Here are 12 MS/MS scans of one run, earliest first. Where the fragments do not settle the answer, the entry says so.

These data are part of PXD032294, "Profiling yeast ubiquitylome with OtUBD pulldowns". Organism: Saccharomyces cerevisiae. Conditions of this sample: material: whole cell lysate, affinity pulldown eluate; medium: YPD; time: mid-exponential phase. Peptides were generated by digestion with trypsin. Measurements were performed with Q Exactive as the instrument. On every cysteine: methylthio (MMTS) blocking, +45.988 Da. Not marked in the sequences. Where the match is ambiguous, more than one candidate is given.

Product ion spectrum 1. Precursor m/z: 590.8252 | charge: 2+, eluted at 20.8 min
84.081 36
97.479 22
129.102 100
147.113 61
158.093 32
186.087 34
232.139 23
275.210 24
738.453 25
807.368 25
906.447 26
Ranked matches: {"NAEQHNLVKK": "99%"}
Formula: C50H85N17O16
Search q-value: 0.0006
Source protein: Small ribosomal subunit protein uS10 (RPS20, P38701)
Order taken from the database: N1-A2, E3-Q4, H5-L7
Peaks accounted for: 129.102 y1-H2O; 147.113 y1; 84.081 K-NH3 immonium; 186.087 b2; 158.093 a2; 906.447 b8; 738.453 y6; 807.368 b7; 275.210 y2

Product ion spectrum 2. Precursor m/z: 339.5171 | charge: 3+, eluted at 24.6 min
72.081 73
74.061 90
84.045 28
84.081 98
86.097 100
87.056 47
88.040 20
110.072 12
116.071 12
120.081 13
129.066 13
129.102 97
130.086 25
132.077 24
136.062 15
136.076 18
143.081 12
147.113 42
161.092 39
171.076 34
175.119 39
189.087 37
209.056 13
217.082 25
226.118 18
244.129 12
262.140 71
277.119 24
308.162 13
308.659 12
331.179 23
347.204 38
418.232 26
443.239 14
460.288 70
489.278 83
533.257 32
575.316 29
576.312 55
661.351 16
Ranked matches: {"NQIKDGVDK": "99%"}
Formula: C42H73N13O16
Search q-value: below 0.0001
Source protein: Vitamin H transporter (VHT1, P53241)
Order taken from the database: N1-I3, G6-V7
Peaks accounted for: 86.097 L/I immonium; 84.081 K-NH3 immonium; 129.102 y1-H2O; 74.061 y1++; 72.081 V immonium; 262.140 y2; 87.056 a1; 147.113 y1; 533.257 y5; 84.045 Q-NH3 immonium; 418.232 y4; 130.086 y1-NH3; 331.179 y6++; 88.040 D immonium; 661.351 y6; 443.239 y8-NH3++; 244.129 y2-H2O

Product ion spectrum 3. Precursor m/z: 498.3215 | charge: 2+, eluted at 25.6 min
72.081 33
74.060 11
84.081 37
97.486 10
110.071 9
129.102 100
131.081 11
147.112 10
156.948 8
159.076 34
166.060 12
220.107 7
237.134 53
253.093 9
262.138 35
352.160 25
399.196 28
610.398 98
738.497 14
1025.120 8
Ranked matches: {"SAVKPRPLK": "99%"}
Formula: C45H82N14O11
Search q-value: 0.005
Source protein: Fatty acid synthase subunit beta (FAS1, P07149)
Order taken from the database: S1-A2, P5-L8
Peaks accounted for: 129.102 y1-H2O; 610.398 y5; 84.081 K-NH3 immonium; 159.076 b2; 72.081 V immonium; 738.497 y6; 131.081 a2; 147.112 y1

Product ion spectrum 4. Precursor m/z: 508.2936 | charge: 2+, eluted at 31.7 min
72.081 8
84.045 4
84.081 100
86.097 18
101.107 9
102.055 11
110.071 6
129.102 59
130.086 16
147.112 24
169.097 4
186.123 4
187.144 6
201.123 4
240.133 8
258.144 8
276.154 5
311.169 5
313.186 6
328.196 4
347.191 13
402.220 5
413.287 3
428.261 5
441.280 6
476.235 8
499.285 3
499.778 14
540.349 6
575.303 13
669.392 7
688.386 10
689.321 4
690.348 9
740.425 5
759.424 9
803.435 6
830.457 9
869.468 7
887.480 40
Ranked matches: {"KGAAIVEAEK": "99%"}
Formula: C44H78N12O15
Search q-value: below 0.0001
Source protein: Cell membrane protein YLR413W (YLR413W, Q06689)
Order taken from the database: none
Peaks accounted for: 84.081 K-NH3 immonium; 129.102 y1-H2O; 887.480 y9; 147.112 y1; 86.097 L/I immonium; 130.086 y1-NH3; 499.778 precursor-NH3++; 575.303 y5; 347.191 y3; 102.055 E immonium; 688.386 y6; 830.457 y8; 759.424 y7; 101.107 a1; 476.235 y4; 258.144 y2-H2O; 240.133 b3-NH3; 72.081 V immonium; 669.392 b7; 869.468 b9; 441.280 b5; 540.349 b6; 313.186 int GAAI; 311.169 b4-NH3; 276.154 y2; 740.425 b8; 169.097 b2-NH3; 186.123 b2; 328.196 b4; 84.045 E-H2O immonium; 413.287 a5; 499.285 precursor-H2O++

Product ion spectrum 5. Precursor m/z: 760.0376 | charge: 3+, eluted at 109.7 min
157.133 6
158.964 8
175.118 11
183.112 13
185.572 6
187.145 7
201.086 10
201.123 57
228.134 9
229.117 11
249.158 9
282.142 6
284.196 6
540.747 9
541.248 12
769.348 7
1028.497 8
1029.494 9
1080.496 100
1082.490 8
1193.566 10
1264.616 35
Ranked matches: {"EVAENLNMIALPNDDNYSKK": "60%"}
Peaks accounted for: 1080.496 y9; 201.123 a2; 1264.616 y11; 541.248 y9++ isotope; 229.117 b2; 201.086 int AE; 1193.566 y10; 540.747 y9++; 228.134 int NL; 282.142 b3-H2O

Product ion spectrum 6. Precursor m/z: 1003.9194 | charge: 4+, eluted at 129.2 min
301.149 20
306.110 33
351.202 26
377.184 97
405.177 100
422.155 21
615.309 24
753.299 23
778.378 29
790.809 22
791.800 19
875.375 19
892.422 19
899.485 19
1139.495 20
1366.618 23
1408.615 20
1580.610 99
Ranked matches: {"TM[+15.9949]GVPLYNASNDQIGGDVYEEYPDDDTHFGDDDFGK": "60%"}
Peaks accounted for: 405.177 b4; 1580.610 y14; 377.184 a4; 306.110 b3; 778.378 b7; 351.202 y3; 615.309 b6; 753.299 y7; 790.809 y14++; 422.155 int YEE; 892.422 b8

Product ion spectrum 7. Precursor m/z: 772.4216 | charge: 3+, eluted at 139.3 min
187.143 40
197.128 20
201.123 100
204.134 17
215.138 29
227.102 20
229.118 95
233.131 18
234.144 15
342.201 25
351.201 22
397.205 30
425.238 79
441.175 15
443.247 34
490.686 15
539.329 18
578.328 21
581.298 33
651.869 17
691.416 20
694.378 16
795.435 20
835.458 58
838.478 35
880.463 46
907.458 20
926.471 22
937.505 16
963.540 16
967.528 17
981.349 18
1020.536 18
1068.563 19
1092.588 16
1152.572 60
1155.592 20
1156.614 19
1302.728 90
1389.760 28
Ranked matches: {"DLLTIGGANASPIEKPILDYSK": "99%"}
Formula: C104H171N25O34
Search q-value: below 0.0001
Source protein: Phosphate system positive regulatory protein PHO81 (PHO81, P17442)
Order taken from the database: D1-L2, G6-A10, P12-I13, P16-D19, S21-K22
Peaks accounted for: 201.123 a2; 229.118 b2; 1302.728 y11; 425.238 b4-H2O; 835.458 y7; 880.463 y17++; 187.143 int LT-CO; 443.247 b4; 397.205 y3; 215.138 int LT; 1389.760 y12; 342.201 b3; 197.128 int LT-H2O; 651.869 y11++; 1092.588 y9; 963.540 y8; 234.144 y2

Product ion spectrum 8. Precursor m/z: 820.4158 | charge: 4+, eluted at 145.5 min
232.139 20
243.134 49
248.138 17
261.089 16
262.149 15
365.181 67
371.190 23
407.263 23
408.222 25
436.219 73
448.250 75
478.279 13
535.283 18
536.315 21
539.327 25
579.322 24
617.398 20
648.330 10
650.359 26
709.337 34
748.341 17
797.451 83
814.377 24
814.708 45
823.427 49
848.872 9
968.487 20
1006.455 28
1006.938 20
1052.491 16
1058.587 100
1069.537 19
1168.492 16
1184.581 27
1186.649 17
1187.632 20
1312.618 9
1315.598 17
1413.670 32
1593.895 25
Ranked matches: {"IEQFMEEMYQDKLPPNVKPNETPIFLK": "90%"}
Formula: C150H232N34O44S2
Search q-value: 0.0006
Source protein: Squalene synthase ERG9 (ERG9, P29704)
Order taken from the database: I1-E2, F4-E7, M8-L13, P14-K18, P19-T22, P23-I24, F25-K27
Peaks accounted for: 1058.587 y9; 797.451 y14++; 243.134 b2; 650.359 int PNVKPN; 1593.895 y14; 408.222 int PPNV; 371.190 b3; 407.263 y3; 536.315 int PPNVK; 617.398 y5; 1186.649 y20++

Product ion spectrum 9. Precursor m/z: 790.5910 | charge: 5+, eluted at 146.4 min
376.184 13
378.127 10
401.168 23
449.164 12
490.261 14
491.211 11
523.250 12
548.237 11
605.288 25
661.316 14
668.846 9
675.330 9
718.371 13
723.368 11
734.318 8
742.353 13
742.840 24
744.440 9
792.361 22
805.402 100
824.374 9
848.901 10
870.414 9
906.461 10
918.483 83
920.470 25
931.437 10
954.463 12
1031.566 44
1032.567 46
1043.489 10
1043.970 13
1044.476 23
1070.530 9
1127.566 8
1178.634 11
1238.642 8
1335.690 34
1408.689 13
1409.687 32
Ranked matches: {"WENKEHPEFGETVLLSEQVSHHPPVTAFSIFNDK": "90%"}
Formula: C180H262N46O55
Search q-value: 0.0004
Source protein: Oxysterol-binding protein homolog 4 (KES1, P35844)
Order taken from the database: W1-H6, P7-V13, S16-S20, P24-F28, S29-I30, N32-K34
Peaks accounted for: 805.402 y14++; 1335.690 y12; 792.361 b13++; 376.184 y3; 523.250 y4; 723.368 y6; 848.901 b14++; 1070.530 y19++; 824.374 b6; 1238.642 y11; 734.318 b12-NH3++

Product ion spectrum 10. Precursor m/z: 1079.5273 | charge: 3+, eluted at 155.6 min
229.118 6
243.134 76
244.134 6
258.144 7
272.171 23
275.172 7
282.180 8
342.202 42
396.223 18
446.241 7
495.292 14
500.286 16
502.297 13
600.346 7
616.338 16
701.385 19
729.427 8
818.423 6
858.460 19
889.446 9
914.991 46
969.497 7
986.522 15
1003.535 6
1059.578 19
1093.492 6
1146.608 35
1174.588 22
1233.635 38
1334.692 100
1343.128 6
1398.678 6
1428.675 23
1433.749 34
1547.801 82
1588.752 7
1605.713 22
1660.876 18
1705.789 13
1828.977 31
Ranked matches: {"LEVVNMQNTIDKFVSDNDGMQELNNIQK": "90%"}
Formula: C136H222N38O49S2
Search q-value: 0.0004
Source protein: Peroxisomal membrane protein PEX14 (PEX14, P53112)
Order taken from the database: L1-E2, V4-V14, S15-D18, G19-M20, N25-I26, Q27-K28
Peaks accounted for: 243.134 b2; 342.202 b3; 1605.713 y14; 1174.588 y10; 858.460 y7; 616.338 y5; 986.522 y8; 502.297 y4; 729.427 y6; 258.144 y2-NH3; 275.172 y2; 969.497 y8-NH3

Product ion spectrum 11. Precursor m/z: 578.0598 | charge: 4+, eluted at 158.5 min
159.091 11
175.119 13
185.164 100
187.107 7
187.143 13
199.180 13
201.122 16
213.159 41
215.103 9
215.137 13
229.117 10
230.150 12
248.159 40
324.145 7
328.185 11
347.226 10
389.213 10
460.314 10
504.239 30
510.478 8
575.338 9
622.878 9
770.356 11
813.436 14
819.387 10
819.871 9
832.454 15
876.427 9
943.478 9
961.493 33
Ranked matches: {"VLVDLEKLDWHEAWDIVTK": "90%"}
Formula: C108H165N25O31
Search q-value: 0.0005
Source protein: Glycogen phosphorylase (GPH1, P06738)
Order taken from the database: V1-L2, V3-H11, A13-W14, T18-K19
Peaks accounted for: 185.164 a2; 213.159 b2; 248.159 y2; 961.493 y8; 201.122 int VT; 832.454 y7; 230.150 y2-H2O; 159.091 W immonium; 328.185 int LVD; 229.117 int DL; 460.314 y4; 347.226 y3; 575.338 y5; 943.478 y8-H2O; 215.103 int VD; 876.427 y14-H2O++; 324.145 int WH; 187.107 int VD-CO

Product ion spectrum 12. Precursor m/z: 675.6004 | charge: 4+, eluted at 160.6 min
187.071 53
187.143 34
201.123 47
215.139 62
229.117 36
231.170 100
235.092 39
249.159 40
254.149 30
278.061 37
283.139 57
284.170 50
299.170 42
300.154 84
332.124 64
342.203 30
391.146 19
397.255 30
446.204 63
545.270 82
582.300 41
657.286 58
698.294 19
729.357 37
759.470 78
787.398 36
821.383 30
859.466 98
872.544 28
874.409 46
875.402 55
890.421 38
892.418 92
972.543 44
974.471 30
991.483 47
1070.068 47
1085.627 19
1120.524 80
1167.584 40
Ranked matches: {"AVQCIPENDELKDILISDFLIHK": "90%"}
Formula: C120H195N29O37S2
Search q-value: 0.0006
Source protein: Protein STE5 (STE5, P32917)
Order taken from the database: A1-Q3, C4-I5, P6-I14, S17-L20, H22-K23
Peaks accounted for: 859.466 y7; 284.170 y2; 1070.068 y18++; 972.543 y8; 299.170 b3; 397.255 y3; 1085.627 y9